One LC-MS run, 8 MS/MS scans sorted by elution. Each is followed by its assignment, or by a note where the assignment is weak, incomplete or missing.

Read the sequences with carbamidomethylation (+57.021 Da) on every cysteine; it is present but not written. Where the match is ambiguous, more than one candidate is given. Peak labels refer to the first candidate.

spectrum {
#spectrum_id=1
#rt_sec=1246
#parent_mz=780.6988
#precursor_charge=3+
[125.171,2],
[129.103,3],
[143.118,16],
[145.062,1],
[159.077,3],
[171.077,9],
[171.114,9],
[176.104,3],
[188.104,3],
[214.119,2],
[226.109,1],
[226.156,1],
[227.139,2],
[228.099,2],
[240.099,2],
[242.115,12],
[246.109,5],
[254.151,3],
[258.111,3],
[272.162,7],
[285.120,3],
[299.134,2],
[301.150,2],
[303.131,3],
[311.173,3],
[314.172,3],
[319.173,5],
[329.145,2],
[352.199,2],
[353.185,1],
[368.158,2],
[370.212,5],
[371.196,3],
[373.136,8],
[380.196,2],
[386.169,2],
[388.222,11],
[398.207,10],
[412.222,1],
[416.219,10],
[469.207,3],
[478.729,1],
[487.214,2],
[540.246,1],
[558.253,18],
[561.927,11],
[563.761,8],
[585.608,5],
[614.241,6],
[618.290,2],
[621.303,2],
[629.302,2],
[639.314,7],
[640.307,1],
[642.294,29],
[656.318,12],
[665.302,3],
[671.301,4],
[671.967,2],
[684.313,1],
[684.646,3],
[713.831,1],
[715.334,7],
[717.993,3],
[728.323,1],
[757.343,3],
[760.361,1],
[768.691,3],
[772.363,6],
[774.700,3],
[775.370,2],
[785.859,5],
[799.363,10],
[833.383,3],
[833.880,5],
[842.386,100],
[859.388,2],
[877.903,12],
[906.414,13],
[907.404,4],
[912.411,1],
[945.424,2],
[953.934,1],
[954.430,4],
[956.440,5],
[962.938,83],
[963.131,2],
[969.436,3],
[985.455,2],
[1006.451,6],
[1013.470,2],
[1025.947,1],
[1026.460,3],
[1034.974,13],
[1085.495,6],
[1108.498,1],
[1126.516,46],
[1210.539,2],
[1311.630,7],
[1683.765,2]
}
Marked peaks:
m/z 319.173: y3
m/z 618.290: y6
m/z 715.334: y7
m/z 772.363: y8
m/z 859.388: y9
m/z 956.440: y10
m/z 478.729: y10^2
m/z 1013.470: y11
m/z 1126.516: y12
m/z 563.761: y12^2
m/z 1311.630: y14
m/z 656.318: y14^2
m/z 713.831: y15^2
m/z 757.343: y16^2
m/z 785.859: y17^2
m/z 1683.765: y18
m/z 842.386: y18^2
m/z 877.903: y19^2
m/z 906.414: y20^2
m/z 962.938: y21^2
m/z 1006.451: y22^2
m/z 1034.974: y23^2
m/z 1085.495: y24^2
m/z 171.114: b2
m/z 272.162: b3
m/z 416.219: b5
m/z 1108.498: y12-H2O
m/z 833.383: y18-H2O^2
m/z 833.880: y18-NH3^2
m/z 953.934: y21-H2O^2
m/z 954.430: y21-NH3^2
m/z 1025.947: y23-H2O^2
m/z 1026.460: y23-NH3^2
m/z 254.151: b3-H2O
m/z 311.173: b4-H2O
m/z 398.207: b5-H2O
m/z 639.314: b8-H2O
m/z 684.313: b16-NH3^2
m/z 143.118: a2
m/z 388.222: a5
m/z 774.700: precursor-H2O^3
m/z 145.062: int. GS
m/z 159.077: int. TG
m/z 171.077: int. P[+15.9949]G
m/z 228.099: int. TGS-H2O
m/z 240.099: int. GSP[+15.9949]-H2O
m/z 242.115: int. P[+15.9949]GA
m/z 246.109: int. TGS
m/z 258.111: int. GSP[+15.9949]
m/z 299.134: int. GAP[+15.9949]G
m/z 301.150: int. DGK
m/z 329.145: int. SP[+15.9949]GA
m/z 373.136: int. P[+15.9949]GSD
m/z 558.253: int. P[+15.9949]GSDGK
Interpretation: GLTGSP[+15.9949]GAP[+15.9949]GSDGKP[+15.9949]GPSGPP[+15.9949]GESGR (confidence 75%)

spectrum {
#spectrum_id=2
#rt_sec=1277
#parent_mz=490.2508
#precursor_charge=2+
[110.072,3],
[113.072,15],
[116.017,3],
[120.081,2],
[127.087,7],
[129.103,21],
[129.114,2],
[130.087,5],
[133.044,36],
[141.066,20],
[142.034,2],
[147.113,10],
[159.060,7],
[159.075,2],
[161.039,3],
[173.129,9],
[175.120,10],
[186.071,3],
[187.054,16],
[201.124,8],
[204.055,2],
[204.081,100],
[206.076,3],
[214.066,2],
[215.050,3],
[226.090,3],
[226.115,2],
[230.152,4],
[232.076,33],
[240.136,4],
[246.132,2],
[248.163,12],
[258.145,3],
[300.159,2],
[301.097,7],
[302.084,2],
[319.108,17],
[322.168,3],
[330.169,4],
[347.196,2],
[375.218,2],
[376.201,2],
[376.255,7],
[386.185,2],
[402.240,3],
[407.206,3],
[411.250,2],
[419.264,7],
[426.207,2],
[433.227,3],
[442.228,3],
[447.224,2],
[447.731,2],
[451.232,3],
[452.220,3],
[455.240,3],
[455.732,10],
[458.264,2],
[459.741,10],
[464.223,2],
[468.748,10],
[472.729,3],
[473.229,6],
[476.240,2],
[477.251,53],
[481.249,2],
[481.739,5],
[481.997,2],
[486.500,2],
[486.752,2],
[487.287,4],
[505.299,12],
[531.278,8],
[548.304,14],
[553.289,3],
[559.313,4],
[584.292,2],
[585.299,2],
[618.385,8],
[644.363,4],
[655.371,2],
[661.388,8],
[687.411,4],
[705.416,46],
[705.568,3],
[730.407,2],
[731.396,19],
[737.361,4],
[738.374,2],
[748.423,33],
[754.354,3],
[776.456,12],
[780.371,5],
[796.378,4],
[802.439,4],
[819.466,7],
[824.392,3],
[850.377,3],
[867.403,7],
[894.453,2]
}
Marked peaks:
m/z 147.113: y1
m/z 248.163: y2
m/z 419.264: y3
m/z 548.304: y4
m/z 661.388: y5
m/z 748.423: y6
m/z 819.466: y7
m/z 232.076: b2
m/z 319.108: b3
m/z 129.103: y1-H2O
m/z 130.087: y1-NH3
m/z 230.152: y2-H2O
m/z 402.240: y3-NH3
m/z 531.278: y4-NH3
m/z 644.363: y5-NH3
m/z 730.407: y6-H2O
m/z 731.396: y6-NH3
m/z 802.439: y7-NH3
m/z 214.066: b2-H2O
m/z 301.097: b3-H2O
m/z 133.044: a1
m/z 204.081: a2
m/z 481.249: precursor-H2O^2
m/z 481.739: precursor-NH3^2
m/z 141.066: int. AS-H2O
m/z 159.075: int. AS
m/z 173.129: int. SL-CO
m/z 201.124: int. SL
m/z 330.169: int. SLE
Interpretation: CASLEK[+43.0058]TK (confidence 90%)
Chemical formula: C39H70N12O15S; Mass error: +6.7 ppm

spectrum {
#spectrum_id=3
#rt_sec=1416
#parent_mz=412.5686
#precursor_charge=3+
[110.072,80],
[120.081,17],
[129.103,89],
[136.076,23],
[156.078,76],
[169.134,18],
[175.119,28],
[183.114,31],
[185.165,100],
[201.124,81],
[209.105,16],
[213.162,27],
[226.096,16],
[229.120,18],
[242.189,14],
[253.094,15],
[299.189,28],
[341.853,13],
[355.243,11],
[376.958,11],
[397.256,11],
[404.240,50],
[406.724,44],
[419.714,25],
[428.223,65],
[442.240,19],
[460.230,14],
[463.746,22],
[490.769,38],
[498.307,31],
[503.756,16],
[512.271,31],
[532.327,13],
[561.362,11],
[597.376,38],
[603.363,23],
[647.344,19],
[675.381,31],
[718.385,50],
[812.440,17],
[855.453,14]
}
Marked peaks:
m/z 175.119: y1
m/z 532.327: y4
m/z 603.363: y5
m/z 718.385: y6
m/z 855.453: y7
m/z 428.223: y7^2
m/z 463.746: y8^2
m/z 512.271: y9^2
m/z 341.853: y9^3
m/z 213.162: b2
m/z 419.714: y7-NH3^2
m/z 503.756: y9-NH3^2
m/z 185.165: a2
m/z 110.072: immonium H
Interpretation: VLPAHDASK[+43.0058]VR (confidence 85%)
Chemical formula: C53H90N18O16; Mass error: +4.6 ppm

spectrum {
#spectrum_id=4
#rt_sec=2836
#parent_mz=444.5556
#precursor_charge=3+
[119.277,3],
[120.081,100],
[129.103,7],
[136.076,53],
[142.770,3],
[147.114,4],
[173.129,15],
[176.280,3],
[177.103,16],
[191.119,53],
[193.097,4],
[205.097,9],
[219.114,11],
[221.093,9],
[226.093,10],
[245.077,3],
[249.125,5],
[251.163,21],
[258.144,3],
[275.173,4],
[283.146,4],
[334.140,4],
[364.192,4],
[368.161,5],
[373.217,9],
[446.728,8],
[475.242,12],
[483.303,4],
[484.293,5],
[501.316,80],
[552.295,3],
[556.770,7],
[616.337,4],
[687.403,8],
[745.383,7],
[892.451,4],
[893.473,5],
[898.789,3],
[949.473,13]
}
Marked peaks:
m/z 147.114: y1
m/z 501.316: y4
m/z 251.163: y4^2
m/z 616.337: y5
m/z 745.383: y6
m/z 892.451: y7
m/z 446.728: y7^2
m/z 949.473: y8
m/z 475.242: y8^2
m/z 556.770: y9^2
m/z 219.114: b2
m/z 129.103: y1-H2O
m/z 483.303: y4-H2O
m/z 484.293: y4-NH3
m/z 364.192: y6-H2O^2
m/z 191.119: a2
m/z 177.103: int. GF-CO
m/z 193.097: int. YG-CO
m/z 205.097: int. GF
m/z 221.093: int. YG
m/z 245.077: int. ED
m/z 334.140: int. GFE
m/z 368.161: int. FYG
m/z 120.081: immonium F
m/z 136.076: immonium Y
Interpretation: AFYGFEDPRTK selected as M+1 (confidence 99%)
Chemical formula: C62H87N15O18

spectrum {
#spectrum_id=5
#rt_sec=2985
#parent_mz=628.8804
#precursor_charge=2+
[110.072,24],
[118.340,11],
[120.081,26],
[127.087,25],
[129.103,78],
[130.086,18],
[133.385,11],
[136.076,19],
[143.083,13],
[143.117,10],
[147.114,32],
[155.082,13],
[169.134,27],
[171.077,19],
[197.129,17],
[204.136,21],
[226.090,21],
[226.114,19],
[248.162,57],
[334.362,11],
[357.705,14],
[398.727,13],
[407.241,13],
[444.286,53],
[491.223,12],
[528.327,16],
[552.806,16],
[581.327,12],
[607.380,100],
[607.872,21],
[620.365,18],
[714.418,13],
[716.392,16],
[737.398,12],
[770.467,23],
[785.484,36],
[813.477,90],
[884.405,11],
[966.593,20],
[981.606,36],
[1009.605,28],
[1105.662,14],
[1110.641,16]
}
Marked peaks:
m/z 147.114: y1
m/z 248.162: y2
m/z 444.286: y4
m/z 528.327: b4
m/z 714.418: b5
m/z 357.705: b5^2
m/z 813.477: b6
m/z 407.241: b6^2
m/z 1009.605: b8
m/z 1110.641: b9
m/z 129.103: y1-H2O
m/z 130.086: y1-NH3
m/z 398.727: b6-NH3^2
m/z 785.484: a6
m/z 981.606: a8
m/z 620.365: precursor-NH3^2
Interpretation: RSLK[+43.0058]WVPVTK (confidence 85%)
Chemical formula: C58H97N17O14; Mass error: +4.9 ppm

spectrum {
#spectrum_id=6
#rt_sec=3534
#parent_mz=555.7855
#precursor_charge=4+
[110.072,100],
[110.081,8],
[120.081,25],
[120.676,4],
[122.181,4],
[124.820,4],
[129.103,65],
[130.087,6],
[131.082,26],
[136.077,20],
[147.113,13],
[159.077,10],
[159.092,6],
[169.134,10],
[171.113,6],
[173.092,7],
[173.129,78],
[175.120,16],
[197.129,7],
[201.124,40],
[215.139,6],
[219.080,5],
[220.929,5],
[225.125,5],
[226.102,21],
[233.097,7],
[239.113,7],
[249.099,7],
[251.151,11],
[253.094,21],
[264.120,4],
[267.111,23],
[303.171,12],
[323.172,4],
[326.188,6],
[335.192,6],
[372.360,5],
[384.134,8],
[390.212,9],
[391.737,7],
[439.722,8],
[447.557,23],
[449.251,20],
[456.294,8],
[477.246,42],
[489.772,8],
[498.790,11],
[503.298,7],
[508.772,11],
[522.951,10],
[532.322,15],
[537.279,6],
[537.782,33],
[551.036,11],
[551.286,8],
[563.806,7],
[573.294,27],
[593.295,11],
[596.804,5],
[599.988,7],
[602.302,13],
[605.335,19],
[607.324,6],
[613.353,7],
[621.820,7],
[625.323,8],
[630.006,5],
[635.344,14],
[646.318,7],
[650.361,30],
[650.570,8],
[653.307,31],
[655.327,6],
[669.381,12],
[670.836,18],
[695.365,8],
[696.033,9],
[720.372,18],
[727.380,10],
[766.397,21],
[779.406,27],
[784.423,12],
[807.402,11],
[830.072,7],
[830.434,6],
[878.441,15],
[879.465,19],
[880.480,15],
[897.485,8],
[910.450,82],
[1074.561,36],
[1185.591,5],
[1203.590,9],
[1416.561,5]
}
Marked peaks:
m/z 175.120: y1
m/z 390.212: y3
m/z 477.246: y4
m/z 605.335: y5
m/z 303.171: y5^2
m/z 720.372: y6
m/z 807.402: y7
m/z 878.441: y8
m/z 439.722: y8^2
m/z 1074.561: y10
m/z 537.782: y10^2
m/z 1203.590: y11
m/z 602.302: y11^2
m/z 670.836: y12^2
m/z 447.557: y12^3
m/z 727.380: y13^2
m/z 522.951: y14^3
m/z 253.094: b2
m/z 384.134: b3
m/z 653.307: b6
m/z 766.397: b7
m/z 879.465: b8
m/z 508.772: b9^2
m/z 573.294: b10^2
m/z 621.820: b11^2
m/z 1185.591: y11-H2O
m/z 593.295: y11-H2O^2
m/z 551.036: precursor-H2O^4
m/z 551.286: precursor-NH3^4
m/z 131.082: int. AS-CO
m/z 159.077: int. AS
m/z 169.134: int. PV-CO
m/z 171.113: int. LG
m/z 197.129: int. PV
m/z 239.113: int. HE-CO
m/z 249.099: int. HE-H2O
m/z 251.151: int. LH
m/z 267.111: int. HE
m/z 110.072: immonium H
Interpretation: HDMLGVLLHEPVASDKSSQR selected as M+1 (confidence 90%)
Chemical formula: C94H155N29O31S

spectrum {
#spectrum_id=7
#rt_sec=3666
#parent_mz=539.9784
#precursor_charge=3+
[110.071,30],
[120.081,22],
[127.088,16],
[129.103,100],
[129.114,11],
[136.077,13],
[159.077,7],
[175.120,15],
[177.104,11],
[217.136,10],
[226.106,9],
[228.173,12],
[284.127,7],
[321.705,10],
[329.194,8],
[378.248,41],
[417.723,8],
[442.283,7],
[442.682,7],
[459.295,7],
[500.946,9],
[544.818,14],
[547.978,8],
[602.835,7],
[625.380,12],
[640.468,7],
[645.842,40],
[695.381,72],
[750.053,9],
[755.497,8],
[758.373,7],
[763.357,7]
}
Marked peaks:
m/z 175.120: y1
m/z 321.705: y5^2
m/z 755.497: y6
m/z 378.248: y6^2
m/z 544.818: y9^2
m/z 645.842: y11^2
m/z 695.381: y12^2
m/z 228.173: b2
m/z 625.380: y5-NH3
m/z 120.081: immonium F
m/z 129.114: immonium R
Interpretation: VKVSDFADIPTLRR selected as M+1 (confidence 90%)
Chemical formula: C72H121N21O21

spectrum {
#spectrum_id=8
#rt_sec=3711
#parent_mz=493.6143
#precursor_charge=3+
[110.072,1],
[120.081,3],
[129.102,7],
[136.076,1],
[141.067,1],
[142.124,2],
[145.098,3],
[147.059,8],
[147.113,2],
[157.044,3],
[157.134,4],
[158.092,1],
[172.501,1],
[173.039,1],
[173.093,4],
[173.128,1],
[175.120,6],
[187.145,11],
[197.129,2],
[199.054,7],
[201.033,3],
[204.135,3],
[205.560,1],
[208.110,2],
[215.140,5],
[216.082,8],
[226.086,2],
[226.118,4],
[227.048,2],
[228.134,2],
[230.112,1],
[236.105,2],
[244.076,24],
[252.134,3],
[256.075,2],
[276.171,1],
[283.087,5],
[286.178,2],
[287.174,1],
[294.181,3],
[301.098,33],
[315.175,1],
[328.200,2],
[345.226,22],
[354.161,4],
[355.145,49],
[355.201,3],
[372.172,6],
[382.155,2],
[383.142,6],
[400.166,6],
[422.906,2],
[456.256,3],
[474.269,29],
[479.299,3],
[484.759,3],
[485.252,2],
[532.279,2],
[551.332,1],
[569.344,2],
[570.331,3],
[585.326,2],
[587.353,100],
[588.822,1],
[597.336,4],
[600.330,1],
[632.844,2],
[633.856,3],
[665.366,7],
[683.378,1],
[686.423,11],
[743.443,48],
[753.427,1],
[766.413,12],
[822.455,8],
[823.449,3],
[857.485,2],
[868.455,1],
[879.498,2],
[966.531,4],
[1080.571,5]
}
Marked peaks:
m/z 147.113: y1
m/z 204.135: y2
m/z 479.299: y4
m/z 665.366: y6
m/z 766.413: y7
m/z 879.498: y8
m/z 966.531: y9
m/z 1080.571: y10
m/z 597.336: y11^2
m/z 632.844: y12^2
m/z 683.378: y13^2
m/z 215.140: b2
m/z 286.178: b3
m/z 129.102: y1-H2O
m/z 532.279: y10-NH3^2
m/z 588.822: y11-NH3^2
m/z 197.129: b2-H2O
m/z 187.145: a2
m/z 120.081: immonium F
Interpretation: ITALNSLTGEFKGK (confidence 90%)
Chemical formula: C66H111N17O21; Mass error: +4.7 ppm

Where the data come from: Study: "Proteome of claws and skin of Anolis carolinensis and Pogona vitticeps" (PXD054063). Species in the dataset: Anolis carolinensis and Pogona vitticeps. The study tests whether genes linked to claws (hair keratin homologs and epidermal differentiation complex genes EDYM1 and EDCCs) are expressed as proteins in lizard claws. Claws or claw-bearing toes and skin of the green anole and bearded dragon were compared by shotgun proteomics. Tissue lysed in urea/thiourea/CHAPSO/DTT at 70 °C, homogenized, reduced, alkylated, SP3 bead cleanup, trypsin/LysC digestion, SPE; nano-LC Ultimate 3000 with Orbitrap Exploris 480 and FAIMS. Experimental condition: material: back skin. The proteins were cleaved with trypsin. Fragmentation was carried out by HCD, with Orbitrap Exploris 480 as the instrument.